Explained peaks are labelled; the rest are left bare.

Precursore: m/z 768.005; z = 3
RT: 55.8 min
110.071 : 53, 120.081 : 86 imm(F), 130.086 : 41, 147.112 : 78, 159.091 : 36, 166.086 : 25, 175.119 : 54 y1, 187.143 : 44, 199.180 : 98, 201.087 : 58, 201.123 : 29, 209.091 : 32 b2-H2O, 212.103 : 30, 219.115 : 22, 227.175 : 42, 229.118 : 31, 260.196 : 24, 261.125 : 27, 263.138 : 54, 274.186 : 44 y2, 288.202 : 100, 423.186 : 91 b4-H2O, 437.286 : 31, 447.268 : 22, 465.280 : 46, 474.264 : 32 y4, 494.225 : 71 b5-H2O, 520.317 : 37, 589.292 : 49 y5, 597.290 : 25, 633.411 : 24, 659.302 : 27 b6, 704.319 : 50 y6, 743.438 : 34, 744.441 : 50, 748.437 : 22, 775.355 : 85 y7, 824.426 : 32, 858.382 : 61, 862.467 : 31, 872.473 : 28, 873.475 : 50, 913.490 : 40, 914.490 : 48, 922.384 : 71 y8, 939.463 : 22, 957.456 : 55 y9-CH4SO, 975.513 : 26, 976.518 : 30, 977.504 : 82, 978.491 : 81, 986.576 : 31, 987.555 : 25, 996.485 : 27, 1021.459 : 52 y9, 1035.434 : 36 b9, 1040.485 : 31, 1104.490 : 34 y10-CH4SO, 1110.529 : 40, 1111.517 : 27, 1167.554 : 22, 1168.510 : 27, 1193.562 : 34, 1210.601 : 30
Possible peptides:
1. EPVDAFFDNVM(ox)VM(ox)ADDAEVR, probability 99%
Mods: oxidation on M11 and oxidation on M13
Theoretical neutral mass: 2300.9929 Da
Backbone bonds with an ion: 10 of 19
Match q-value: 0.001
Precursor neutral mass: 2300.993 Da

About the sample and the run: Digestion of the proteins employed trypsin. Setup: Q Exactive, HCD.